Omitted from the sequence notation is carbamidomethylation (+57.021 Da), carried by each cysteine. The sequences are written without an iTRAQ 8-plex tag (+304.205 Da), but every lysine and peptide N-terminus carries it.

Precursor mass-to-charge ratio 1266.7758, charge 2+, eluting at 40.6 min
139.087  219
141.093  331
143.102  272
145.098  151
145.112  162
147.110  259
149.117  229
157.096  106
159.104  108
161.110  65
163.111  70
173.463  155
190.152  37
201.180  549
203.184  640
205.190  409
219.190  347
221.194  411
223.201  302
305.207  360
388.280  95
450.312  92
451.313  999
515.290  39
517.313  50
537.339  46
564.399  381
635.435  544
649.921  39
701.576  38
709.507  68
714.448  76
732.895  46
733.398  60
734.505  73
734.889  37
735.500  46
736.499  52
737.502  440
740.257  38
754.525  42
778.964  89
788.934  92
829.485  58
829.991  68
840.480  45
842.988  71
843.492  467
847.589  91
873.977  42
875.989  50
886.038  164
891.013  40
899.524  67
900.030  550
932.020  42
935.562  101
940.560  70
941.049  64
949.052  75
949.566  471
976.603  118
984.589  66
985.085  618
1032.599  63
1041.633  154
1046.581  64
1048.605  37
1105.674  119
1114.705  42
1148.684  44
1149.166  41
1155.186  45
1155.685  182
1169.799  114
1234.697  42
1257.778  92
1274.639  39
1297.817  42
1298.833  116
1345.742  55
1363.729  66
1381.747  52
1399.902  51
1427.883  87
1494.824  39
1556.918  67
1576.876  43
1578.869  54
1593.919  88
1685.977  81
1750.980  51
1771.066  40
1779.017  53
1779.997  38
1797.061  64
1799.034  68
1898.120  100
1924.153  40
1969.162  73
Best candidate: KKEEEELVALK [0.99]
Elemental formula: C86[13C]28H198N26[15N]4O32
Error: -9.4 ppm
Intensity explained: 44%
Bond coverage: 10 of 10
Order taken from the database: none
Identified fragments:
451.313 → y1
564.399 → y2
635.435 → y3
709.507 → a1
734.505 → y4
737.502 → b1
778.964 → b5²⁺
843.492 → b6²⁺
847.589 → y5
891.013 → b7-H2O²⁺
900.030 → b7²⁺
940.560 → b8-H2O²⁺
941.049 → b8-NH3²⁺
949.566 → b8²⁺
985.085 → b9²⁺
1032.599 → b10-H2O²⁺
1041.633 → b10²⁺
1105.674 → y7
1169.799 → b2
1234.697 → y8
1257.778 → p-H2O²⁺
1298.833 → b3
1345.742 → y9-H2O
1363.729 → y9
1399.902 → a4
1427.883 → b4
1556.918 → b5
1685.977 → b6
1771.066 → a7
1779.017 → y10-NH3
1799.034 → b7
1898.120 → b8
1969.162 → b9

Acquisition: The sample was prepared from Sus scrofa domesticus. Experimental condition: run type: fraction series; strain: Duroc x Landrace x Large White crossbred; material: longissimus dorsi skeletal muscle; multiplexed diets: control (1.31% lysine), lysine deficiency (0.83% lysine), lysine rescue, pooled reference; fraction: 8. The protease here was trypsin. Precursors were fragmented using HCD; instrument: Orbitrap Fusion.